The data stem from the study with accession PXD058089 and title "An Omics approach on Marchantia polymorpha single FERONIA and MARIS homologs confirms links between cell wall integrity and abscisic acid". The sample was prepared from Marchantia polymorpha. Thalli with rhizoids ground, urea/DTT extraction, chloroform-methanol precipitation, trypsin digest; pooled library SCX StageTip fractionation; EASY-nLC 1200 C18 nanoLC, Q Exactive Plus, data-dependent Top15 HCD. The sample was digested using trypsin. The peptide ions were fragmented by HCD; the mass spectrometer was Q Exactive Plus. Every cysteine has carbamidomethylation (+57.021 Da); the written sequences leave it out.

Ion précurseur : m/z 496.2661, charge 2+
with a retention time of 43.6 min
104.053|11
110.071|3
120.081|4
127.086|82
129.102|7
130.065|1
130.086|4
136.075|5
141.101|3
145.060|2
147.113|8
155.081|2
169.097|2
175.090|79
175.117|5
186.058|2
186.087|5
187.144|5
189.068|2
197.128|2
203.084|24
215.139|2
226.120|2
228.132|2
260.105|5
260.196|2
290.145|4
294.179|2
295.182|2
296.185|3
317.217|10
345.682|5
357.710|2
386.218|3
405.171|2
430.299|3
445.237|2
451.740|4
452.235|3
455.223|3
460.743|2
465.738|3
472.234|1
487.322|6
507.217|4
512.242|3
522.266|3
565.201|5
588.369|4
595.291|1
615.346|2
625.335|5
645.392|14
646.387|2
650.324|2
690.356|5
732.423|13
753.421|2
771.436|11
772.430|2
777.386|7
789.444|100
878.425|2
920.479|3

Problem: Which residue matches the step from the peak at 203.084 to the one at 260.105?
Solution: They sit 57.021 apart, and that matches glycine (G) (residue mass 57.021).

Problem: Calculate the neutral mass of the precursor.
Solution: 990.518 Da [(m/z − 1.00728) × 2].

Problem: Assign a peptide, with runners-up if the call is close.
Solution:
- AMGSGTGLGLK (very strong)

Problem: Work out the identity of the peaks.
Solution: immonium M 104.053 | y1-H2O 129.102 | y1-NH3 130.086 | GS internal 145.060 | y1 147.113 | a2 175.090 | MG internal 189.068 | b2 203.084 | GLG internal 228.132 | b3 260.105 | y2 260.196 | y3 317.217 | y8-H2O 2+ 357.710 | y9-H2O 2+ 386.218 | y4 430.299 | y10-H2O 2+ 451.740 | y10-NH3 2+ 452.235 | y10 2+ 460.743 | y5 487.322 | y6 588.369 | y7 645.392 | y8 732.423 | y9-H2O 771.436 | y9 789.444 | y10 920.479

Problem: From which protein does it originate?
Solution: ENTH domain-containing protein (Mp_6g02740, A0AAF6BMV9), residues 711 to 721 (not unique: other genes encoding it, 1).